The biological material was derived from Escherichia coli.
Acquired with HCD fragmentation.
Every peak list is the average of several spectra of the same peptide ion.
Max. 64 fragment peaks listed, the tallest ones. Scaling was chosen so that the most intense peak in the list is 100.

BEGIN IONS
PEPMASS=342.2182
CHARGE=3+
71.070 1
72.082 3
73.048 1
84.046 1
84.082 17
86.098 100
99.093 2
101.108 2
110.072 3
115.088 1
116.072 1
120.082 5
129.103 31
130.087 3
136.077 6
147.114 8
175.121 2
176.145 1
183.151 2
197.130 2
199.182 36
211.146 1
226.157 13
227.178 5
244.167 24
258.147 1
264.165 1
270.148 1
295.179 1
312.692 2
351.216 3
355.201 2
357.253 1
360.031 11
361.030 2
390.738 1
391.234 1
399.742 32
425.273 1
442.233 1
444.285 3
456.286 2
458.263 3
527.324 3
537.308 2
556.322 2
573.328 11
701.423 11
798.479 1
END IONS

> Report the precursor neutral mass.
1023.633 Da = 3 × (m/z − 1.00728).

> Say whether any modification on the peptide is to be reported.
Modifications to report: none.

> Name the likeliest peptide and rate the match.
LLPKESLPK 99%

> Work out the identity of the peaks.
[(84.05, "immonium E-18"), (84.08, "immonium K-17"), (86.10, "immonium L/I"), (101.11, "immonium K"), (129.10, "y1-18"), (130.09, "y1-17"), (147.11, "y1"), (183.15, "int(LP-28)"), (199.18, "a2"), (211.15, "int(LP)"), (226.16, "y2-18"), (227.18, "b2"), (244.17, "y2"), (258.15, "int(KE)"), (351.22, "y6^2"), (355.20, "int(PKE)"), (357.25, "y3"), (390.74, "y7-18^2"), (399.74, "y7^2"), (442.23, "int(PKES)"), (444.29, "y4"), (456.29, "y8^2"), (458.26, "int(KESL)"), (573.33, "y5"), (701.42, "y6"), (798.48, "y7")]

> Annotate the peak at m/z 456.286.
The peak at m/z 456.286 comes from y8^2, that is, the last 8 residues (LPKESLPK), charge 2+.